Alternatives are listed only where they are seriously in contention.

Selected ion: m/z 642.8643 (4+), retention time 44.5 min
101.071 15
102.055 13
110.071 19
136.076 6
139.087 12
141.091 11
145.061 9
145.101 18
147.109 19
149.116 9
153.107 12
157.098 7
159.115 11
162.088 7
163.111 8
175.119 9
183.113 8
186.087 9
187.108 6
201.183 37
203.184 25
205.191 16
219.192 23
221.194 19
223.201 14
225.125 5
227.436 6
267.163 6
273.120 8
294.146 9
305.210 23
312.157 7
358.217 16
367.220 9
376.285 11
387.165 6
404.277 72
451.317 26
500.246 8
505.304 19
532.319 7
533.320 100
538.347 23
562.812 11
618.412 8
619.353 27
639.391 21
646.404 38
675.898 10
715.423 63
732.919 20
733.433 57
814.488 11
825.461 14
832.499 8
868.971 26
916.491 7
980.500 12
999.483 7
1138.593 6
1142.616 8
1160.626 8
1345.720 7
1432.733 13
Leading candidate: [+304.2054]-VELSVSGQNLLDRDVTSK[+304.2054], 0.99
Calculated monoisotopic mass: 2567.4380 Da; Bonds covered: 14 of 17
Peak annotations:
ion	m/z
y1	451.317
y2	538.347
y3	639.391
y6++	505.304
y7++	562.812
y8++	619.353
y9++	675.898
y10++	732.919
y12++	825.461
y13++	868.971
b1	404.277
b2	533.320
b3	646.404
b4	733.433
b5	832.499
b4-H2O	715.423
b5-H2O	814.488
a1	376.285
a3	618.412
internal SG	145.061
internal GQ	186.087
internal SV	187.108
internal SGQ	273.120
internal LDRD	500.246
imm Q	101.071
imm E	102.055
tag ion	305.210

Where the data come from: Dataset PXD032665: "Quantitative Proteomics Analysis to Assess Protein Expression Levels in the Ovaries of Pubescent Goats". Sampled organism(s): Capra hircus. Experimental condition: strain: Anhui white goat; material: ovary; itraq mix: prepubertal and pubertal ovaries. Digestion was done with trypsin. Instrument used: Q Exactive HF.